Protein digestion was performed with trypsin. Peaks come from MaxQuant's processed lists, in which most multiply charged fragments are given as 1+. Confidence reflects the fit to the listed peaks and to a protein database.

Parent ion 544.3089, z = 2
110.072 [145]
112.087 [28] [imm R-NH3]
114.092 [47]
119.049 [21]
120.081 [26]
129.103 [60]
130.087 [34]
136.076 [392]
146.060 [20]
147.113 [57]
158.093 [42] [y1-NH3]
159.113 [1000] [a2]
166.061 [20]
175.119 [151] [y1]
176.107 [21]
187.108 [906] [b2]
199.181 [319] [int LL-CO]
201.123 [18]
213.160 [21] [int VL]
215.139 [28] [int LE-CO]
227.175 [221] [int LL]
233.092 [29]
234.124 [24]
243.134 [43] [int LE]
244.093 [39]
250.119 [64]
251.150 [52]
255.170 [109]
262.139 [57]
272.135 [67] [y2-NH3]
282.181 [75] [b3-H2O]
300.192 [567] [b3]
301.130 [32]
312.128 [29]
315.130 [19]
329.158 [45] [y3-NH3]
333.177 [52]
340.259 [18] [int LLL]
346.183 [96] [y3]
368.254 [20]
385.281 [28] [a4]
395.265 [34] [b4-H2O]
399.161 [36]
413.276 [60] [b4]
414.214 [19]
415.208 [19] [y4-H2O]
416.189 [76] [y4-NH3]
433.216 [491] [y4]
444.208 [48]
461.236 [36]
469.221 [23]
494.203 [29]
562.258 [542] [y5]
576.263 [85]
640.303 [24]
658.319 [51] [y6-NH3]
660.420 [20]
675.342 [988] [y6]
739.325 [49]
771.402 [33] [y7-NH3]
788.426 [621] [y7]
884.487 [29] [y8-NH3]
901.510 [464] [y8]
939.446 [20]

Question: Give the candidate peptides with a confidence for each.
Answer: SVLLLESGNR 99%

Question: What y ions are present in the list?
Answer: y1, y3, y4, y5, y6, y7 and y8.

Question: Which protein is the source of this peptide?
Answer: Ribosome quality control complex subunit NEMF homolog (LOC118275399, A0A9R0DDC7, Spodoptera frugiperda), residues 47 to 56; it is shared, with other genes numbering 1.